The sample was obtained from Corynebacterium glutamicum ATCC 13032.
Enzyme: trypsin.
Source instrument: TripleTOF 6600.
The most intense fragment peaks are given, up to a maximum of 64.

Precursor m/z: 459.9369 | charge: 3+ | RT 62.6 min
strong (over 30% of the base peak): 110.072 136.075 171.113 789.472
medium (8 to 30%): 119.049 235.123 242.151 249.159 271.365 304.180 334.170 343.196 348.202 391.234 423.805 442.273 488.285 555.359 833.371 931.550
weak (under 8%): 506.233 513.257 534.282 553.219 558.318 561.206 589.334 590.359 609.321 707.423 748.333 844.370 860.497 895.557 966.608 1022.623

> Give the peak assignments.
110.072 -> imm(H), 136.075 -> imm(Y), 171.113 -> LG internal, 242.151 -> GIA internal, 249.159 -> a2, 334.170 -> b3, 348.202 -> PHL internal, 442.273 -> y4, 555.359 -> y5, 589.334 -> b6, 789.472 -> y7, 860.497 -> y8, 931.550 -> y9

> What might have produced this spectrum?
YLGIAAPHLVAPR (confidence 99%)

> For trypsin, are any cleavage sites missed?
Missed cleavages: none.